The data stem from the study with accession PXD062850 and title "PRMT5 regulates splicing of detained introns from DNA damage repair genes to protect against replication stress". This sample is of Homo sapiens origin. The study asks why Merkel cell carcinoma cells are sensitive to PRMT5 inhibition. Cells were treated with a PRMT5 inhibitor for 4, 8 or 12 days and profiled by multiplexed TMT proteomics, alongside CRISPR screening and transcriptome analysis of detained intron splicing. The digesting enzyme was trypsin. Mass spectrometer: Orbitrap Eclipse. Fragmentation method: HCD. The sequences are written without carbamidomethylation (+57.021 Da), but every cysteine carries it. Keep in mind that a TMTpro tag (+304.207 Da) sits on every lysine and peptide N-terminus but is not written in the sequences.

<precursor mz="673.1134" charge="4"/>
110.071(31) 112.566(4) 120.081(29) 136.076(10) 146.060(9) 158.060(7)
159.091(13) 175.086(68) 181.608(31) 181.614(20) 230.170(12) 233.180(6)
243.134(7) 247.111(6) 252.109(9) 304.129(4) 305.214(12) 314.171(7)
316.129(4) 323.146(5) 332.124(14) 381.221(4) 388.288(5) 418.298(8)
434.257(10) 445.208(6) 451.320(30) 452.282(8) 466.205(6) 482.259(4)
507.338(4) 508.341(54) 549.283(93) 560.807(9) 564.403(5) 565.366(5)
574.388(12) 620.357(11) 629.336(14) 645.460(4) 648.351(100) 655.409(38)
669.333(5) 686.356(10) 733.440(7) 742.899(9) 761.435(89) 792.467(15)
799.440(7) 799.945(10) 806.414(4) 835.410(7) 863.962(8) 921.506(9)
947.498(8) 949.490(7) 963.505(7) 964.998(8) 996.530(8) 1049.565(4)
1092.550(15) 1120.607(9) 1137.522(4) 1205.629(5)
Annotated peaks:
110.071	H immonium
120.081	F immonium
159.091	W immonium
243.134	EL internal
252.109	NH internal
304.129	W(ox)E-CO internal
305.214	intact tag
323.146	NHA internal
332.124	W(ox)E internal
434.257	b1+
445.208	IW(ox)E internal
451.320	y1+
466.205	HAQE internal
508.341	y2+
549.283	b2+
560.807	y7++
620.357	a3+
629.336	y8++
648.351	b3+
655.409	y3+
686.356	y9++
733.440	a4+
742.899	y10++
761.435	b4+
792.467	y4+
799.440	y11++
799.945	y11++ isotope
863.962	y12++
921.506	y5+
949.490	b13++
963.505	b5+
964.998	y13++
1049.565	y6+
1092.550	b6+
1120.607	y7+
1205.629	b7+
Best hit: EDVIW(ox)ELLNHAQEHFGK (confidence 0.90)
Modifications: oxidation on W5
Elemental formula: C110[13C]14H187N27[15N]4O35
Monoisotopic mass: 2688.4157 Da
Explained intensity: 72%
Protein's organism: Bos taurus
Observed mass: 2688.424 Da